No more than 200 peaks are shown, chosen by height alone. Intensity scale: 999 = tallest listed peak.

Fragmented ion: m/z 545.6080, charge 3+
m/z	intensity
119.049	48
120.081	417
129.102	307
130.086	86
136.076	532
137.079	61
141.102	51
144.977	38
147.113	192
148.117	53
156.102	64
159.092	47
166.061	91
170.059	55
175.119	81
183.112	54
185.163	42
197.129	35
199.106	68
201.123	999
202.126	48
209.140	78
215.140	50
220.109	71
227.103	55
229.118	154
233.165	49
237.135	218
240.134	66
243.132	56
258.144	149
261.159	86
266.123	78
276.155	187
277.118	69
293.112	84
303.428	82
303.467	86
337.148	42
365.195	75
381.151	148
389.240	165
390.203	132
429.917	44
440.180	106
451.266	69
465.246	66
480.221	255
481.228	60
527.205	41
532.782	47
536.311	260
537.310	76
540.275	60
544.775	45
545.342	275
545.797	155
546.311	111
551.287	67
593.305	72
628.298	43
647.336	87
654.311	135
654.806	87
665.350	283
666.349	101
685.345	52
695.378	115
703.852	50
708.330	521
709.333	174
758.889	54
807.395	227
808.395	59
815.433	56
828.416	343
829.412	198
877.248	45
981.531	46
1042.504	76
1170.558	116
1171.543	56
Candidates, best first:
* DIVHQDVYEFLEK (very high, 99%)
Modified residues: none
Molecular formula: C75H111N17O24
Protein match: Carboxylesterase (BATR1942_14775, A0ABN3ZEH5)
Residues: 231-243
Peak labels:
mz,ion
120.081,immonium F
129.102,y1-H2O
130.086,y1-NH3
136.076,immonium Y
137.079,immonium Y isotope
147.113,y1
148.117,y1 isotope
201.123,a2
202.126,a2 isotope
209.140,VH-CO internal
215.140,LE-CO internal
229.118,b2
233.165,FL-CO internal
237.135,VH internal
243.132,LE internal
258.144,y2-H2O
261.159,FL internal
266.123,HQ internal
276.155,y2
277.118,EF internal
293.112,YE internal
365.195,VHQ internal
381.151,HQD internal
389.240,y3
390.203,EFL internal
440.180,YEF internal
465.246,b4
480.221,VHQD internal
481.228,VHQD internal isotope
536.311,y4
537.310,y4 isotope
593.305,b5
647.336,y5-H2O
654.311,y10++
665.350,y5
666.349,y5 isotope
703.852,y11++
708.330,b6
709.333,b6 isotope
807.395,b7
808.395,b7 isotope
828.416,y6
1042.504,y8
1170.558,y9

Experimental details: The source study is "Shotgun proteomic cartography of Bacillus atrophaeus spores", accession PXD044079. Sample origin: Bacillus atrophaeus ATCC 9372. The protease here was trypsin. Run on Q Exactive HF.